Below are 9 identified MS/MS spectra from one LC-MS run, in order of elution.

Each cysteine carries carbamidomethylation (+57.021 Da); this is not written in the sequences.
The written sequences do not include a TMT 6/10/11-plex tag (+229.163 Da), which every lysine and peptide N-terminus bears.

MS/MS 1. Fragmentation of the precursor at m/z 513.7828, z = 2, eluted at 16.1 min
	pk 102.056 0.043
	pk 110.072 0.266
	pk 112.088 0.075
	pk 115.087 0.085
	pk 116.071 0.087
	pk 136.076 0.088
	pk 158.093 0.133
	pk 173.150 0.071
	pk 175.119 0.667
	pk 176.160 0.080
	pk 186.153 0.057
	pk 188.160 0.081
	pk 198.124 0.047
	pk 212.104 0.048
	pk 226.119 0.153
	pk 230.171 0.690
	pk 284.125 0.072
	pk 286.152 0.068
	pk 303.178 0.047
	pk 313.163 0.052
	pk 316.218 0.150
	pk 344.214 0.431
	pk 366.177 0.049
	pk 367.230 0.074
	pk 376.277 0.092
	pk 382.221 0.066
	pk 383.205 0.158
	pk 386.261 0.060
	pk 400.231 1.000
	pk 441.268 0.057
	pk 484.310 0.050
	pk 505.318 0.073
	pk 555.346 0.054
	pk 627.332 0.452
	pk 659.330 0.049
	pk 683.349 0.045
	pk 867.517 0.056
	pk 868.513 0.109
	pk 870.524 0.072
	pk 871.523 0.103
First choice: NPADPQR (95%)
Explained intensity: 71%
Species: Mus musculus
Peak identities:
400.231	y3
230.171	tag ion
175.119	y1
627.332	b4
344.214	b1
383.205	y3-NH3
226.119	internal PQ
316.218	a1
158.093	y1-NH3
112.088	imm R-NH3
284.125	internal PAD
286.152	y2-NH3
382.221	y3-H2O
441.268	b2
484.310	a3
198.124	internal PQ-CO
303.178	y2
683.349	y6

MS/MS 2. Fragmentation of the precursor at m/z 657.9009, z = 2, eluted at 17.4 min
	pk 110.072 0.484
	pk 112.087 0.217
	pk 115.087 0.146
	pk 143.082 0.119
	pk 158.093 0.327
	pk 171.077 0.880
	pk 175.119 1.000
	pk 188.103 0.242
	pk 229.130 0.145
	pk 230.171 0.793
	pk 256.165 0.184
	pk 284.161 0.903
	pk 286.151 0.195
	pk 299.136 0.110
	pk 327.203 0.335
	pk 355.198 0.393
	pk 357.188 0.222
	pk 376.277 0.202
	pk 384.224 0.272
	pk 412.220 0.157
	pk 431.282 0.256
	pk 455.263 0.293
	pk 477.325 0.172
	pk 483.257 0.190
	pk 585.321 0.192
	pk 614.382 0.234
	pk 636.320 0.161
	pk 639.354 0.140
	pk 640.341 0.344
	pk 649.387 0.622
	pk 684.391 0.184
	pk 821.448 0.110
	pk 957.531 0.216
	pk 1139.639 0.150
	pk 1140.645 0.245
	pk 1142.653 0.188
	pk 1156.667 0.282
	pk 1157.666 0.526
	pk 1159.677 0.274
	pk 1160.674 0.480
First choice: SREVHTK (95%)
Explained intensity: 26%
Peak identities:
230.171	tag ion
649.387	precursor-NH3++
110.072	imm H
614.382	y3
112.087	imm R-NH3
376.277	y1
585.321	b3-NH3
684.391	b4-NH3
477.325	y2
821.448	b5-NH3

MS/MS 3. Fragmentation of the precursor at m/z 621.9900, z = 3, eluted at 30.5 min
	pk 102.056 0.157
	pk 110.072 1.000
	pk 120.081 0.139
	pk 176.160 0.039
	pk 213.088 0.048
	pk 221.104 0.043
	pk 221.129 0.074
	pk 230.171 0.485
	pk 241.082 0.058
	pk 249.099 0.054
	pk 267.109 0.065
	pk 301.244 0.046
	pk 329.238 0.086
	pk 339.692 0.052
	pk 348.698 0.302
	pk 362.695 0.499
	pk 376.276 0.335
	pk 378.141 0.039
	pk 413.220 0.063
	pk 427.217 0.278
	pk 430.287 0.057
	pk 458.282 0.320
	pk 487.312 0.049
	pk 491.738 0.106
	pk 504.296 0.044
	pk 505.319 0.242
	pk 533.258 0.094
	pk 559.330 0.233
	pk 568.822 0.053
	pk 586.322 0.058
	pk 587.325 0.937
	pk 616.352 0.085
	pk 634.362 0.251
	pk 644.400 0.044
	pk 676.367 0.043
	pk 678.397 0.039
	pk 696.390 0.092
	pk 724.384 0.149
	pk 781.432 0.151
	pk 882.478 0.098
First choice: VEEHEETFEEK (90%)
Explained intensity: 86%
Species: Mus musculus
Peak identities:
110.072	imm H
587.325	b3
362.695	b4++
230.171	tag ion
376.276	y1
458.282	b2
427.217	b5++
634.362	y3
505.319	y2
559.330	a3
102.056	imm E
781.432	y4
724.384	b4
120.081	imm F
491.738	b6++
882.478	y5
533.258	b7-H2O++
696.390	a4
329.238	b1
616.352	y3-H2O
267.109	internal EH
430.287	a2
249.099	internal EH-H2O
487.312	y2-H2O
301.244	a1

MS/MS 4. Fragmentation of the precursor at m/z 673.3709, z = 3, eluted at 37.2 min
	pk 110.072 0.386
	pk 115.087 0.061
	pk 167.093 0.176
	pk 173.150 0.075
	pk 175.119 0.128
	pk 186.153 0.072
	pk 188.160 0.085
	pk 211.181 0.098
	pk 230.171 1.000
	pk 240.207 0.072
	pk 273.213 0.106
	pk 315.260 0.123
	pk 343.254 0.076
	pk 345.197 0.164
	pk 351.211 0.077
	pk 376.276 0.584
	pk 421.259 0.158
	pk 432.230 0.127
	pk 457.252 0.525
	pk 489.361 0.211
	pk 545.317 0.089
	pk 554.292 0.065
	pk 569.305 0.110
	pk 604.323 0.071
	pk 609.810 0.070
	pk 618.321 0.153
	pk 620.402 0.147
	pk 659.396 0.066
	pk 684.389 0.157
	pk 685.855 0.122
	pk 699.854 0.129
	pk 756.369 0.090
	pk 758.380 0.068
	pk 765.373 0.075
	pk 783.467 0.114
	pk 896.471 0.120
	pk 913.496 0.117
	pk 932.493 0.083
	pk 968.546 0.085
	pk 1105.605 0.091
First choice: DSLRPDHGQYMIK (99%)
Explained intensity: 72%
Species: Mus musculus
Peak identities:
230.171	tag ion
376.276	y1
457.252	b6++
110.072	imm H
489.361	y2
345.197	b1
684.389	b4-NH3
618.321	b9++
620.402	y3
699.854	b10++
432.230	b2
896.471	b6-NH3
913.496	b6
783.467	y4
1105.605	y7
756.369	b11-H2O++
545.317	b3
968.546	y6
351.211	b4++
765.373	b11++
609.810	b9-NH3++
554.292	b8++

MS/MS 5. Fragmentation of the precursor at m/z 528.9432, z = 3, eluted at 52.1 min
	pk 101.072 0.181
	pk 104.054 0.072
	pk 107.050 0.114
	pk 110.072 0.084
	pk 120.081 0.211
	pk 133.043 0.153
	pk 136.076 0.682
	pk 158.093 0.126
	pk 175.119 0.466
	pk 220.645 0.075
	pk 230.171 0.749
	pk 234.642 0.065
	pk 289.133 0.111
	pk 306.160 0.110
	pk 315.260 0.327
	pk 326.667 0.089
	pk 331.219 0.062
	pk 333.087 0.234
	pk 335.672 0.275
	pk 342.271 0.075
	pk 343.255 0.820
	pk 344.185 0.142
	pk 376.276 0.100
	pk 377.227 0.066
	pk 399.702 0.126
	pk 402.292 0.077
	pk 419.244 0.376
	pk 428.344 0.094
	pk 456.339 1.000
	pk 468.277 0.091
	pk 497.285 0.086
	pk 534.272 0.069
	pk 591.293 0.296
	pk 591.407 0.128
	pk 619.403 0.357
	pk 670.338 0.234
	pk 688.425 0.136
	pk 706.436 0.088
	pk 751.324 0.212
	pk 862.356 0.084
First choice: ILYSQCGDLMR (99%)
Explained intensity: 78%
Species: Mus musculus
Peak identities:
456.339	b2
343.255	b1
230.171	tag ion
136.076	imm Y
175.119	y1
419.244	y3
619.403	b3
315.260	a1
591.293	y5
333.087	internal CGD
751.324	y6
101.072	imm Q
133.043	imm C(cam)
688.425	b4-H2O
591.407	a3
158.093	y1-NH3
289.133	y2-NH3
306.160	y2
428.344	a2
706.436	b4
862.356	y7-NH3
104.054	imm M
534.272	y4

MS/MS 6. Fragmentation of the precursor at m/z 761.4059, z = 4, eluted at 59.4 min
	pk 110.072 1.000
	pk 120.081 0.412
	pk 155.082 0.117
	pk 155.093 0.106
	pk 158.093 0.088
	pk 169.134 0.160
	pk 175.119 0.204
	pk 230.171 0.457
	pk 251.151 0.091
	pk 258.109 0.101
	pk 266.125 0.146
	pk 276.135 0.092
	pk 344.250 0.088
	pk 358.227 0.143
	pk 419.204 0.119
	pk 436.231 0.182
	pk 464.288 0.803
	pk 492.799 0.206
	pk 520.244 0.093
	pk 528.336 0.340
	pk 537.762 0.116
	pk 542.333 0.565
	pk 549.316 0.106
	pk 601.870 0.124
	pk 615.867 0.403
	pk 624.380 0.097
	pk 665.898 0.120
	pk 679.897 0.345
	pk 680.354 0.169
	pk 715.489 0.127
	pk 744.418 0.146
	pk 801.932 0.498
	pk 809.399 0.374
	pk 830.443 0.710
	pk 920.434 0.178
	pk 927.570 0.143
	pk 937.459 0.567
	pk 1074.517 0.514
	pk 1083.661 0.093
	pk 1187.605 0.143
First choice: QKPDGVFQEDGPVIHQEMIGGFR (99%)
Explained intensity: 89%
Species: Mus musculus
Peak identities:
110.072	imm H
464.288	b4++
830.443	b11++
937.459	y8
542.333	b6++
1074.517	y9
801.932	b10++
230.171	tag ion
120.081	imm F
615.867	b7++
809.399	y7
679.897	b8++
492.799	b5++
175.119	y1
436.231	y4
920.434	y8-NH3
680.354	y6
266.125	internal HQ
744.418	b9++
358.227	b1
927.570	b4
1187.605	y10
715.489	b2
419.204	y4-NH3
155.082	internal GP
537.762	y9++
549.316	y5
258.109	internal QE
1083.661	b6
276.135	internal FQ
251.151	internal IH
158.093	y1-NH3

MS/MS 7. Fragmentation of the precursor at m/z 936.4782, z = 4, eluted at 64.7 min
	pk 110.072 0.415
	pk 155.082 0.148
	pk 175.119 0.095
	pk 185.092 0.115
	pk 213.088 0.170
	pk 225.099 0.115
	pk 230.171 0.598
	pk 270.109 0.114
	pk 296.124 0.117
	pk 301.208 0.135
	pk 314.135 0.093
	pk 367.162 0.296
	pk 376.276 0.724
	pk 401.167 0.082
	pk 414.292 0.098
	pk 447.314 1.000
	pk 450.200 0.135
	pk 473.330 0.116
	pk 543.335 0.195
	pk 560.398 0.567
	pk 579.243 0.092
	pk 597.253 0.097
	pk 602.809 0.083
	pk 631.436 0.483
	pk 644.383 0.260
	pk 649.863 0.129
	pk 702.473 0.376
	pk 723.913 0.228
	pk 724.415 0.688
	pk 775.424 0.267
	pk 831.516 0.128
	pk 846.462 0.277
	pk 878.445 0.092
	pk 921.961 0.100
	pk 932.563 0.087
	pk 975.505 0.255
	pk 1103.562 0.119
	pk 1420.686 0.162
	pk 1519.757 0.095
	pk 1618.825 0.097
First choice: ALETMAEQTTDVVHSPSTDTTPGPDTEAALAK (99%)
Explained intensity: 85%
Species: Mus musculus
Peak identities:
447.314	y2
376.276	y1
230.171	tag ion
560.398	y3
631.436	y4
110.072	imm H
702.473	y5
367.162	internal PGPD
846.462	b6
775.424	b5
644.383	b4
975.505	b7
543.335	b3
213.088	internal PD
1420.686	b11
155.082	internal PG
301.208	b1
649.863	y11++
831.516	y6
1103.562	b8
296.124	internal PDT-H2O
225.099	internal HS
185.092	internal SP
270.109	internal GPD
921.961	b15++
414.292	b2
597.253	internal PGPDTE
1618.825	b13
1519.757	b12
314.135	internal PDT
878.445	b14++
932.563	y7
401.167	internal PSTD

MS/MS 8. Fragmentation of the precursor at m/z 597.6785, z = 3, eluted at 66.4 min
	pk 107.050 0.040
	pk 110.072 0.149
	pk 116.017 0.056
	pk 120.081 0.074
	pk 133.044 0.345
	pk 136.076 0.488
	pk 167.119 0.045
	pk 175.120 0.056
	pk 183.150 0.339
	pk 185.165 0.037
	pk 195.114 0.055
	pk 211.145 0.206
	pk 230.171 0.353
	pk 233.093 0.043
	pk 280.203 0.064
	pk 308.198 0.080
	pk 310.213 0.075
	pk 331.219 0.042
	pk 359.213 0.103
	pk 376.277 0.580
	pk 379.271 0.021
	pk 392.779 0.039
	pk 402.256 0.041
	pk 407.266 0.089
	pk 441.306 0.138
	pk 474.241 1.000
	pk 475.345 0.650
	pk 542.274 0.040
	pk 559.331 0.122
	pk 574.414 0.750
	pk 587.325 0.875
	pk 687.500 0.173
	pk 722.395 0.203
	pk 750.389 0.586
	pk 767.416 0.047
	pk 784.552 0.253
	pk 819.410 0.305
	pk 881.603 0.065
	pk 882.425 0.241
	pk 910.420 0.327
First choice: EDLYCPPIVVK (99%)
Explained intensity: 89%
Species: Mus musculus
Peak identities:
474.241	b2
587.325	b3
574.414	y3
475.345	y2
750.389	b4
376.277	y1
136.076	imm Y
230.171	tag ion
133.044	imm C(cam)
183.150	internal PI-CO
910.420	b5
784.552	y5
882.425	a5
211.145	internal PI
722.395	a4
687.500	y4
441.306	y6++
559.331	a3
359.213	b1
407.266	internal PPIV
308.198	internal PPI
310.213	internal PIV
881.603	y6
195.114	internal PP
167.119	internal PP-CO
331.219	a1
392.779	y5++

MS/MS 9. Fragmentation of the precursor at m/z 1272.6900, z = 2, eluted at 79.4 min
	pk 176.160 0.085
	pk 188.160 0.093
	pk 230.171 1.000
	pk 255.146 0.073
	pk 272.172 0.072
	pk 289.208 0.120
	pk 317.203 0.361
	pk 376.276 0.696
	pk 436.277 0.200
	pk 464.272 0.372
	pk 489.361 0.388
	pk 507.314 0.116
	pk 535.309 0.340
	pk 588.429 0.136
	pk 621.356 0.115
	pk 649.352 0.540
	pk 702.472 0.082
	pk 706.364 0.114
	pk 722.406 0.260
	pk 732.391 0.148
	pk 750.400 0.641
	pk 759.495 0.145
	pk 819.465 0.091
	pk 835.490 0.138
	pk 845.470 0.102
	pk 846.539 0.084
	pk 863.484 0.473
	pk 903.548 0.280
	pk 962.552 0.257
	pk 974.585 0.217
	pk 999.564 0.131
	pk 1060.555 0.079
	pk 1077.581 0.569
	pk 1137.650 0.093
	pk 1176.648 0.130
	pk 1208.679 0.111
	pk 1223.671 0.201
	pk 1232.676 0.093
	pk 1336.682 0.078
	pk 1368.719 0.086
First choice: SFANTLVDVCAYAGSGNVLK (99%)
Explained intensity: 89%
Species: Mus musculus
Peak identities:
230.171	tag ion
376.276	y1
750.400	b5
1077.581	b8
649.352	b4
863.484	b6
489.361	y2
464.272	b2
317.203	b1
535.309	b3
903.548	y7
722.406	a5
962.552	b7
974.585	y8
436.277	a2
732.391	b5-H2O
759.495	y5
835.490	a6
588.429	y3
1176.648	b9
289.208	a1
507.314	a3
621.356	a4
1208.679	y10
845.470	b6-H2O
1137.650	y9
1368.719	y11
702.472	y4
1060.555	b8-NH3
1336.682	b10

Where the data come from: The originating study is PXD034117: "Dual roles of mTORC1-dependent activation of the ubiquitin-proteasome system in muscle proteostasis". Species sampled: Mus musculus. Sample details: material: skeletal muscle. Proteolysis was carried out with trypsin. MS used: Q Exactive HF.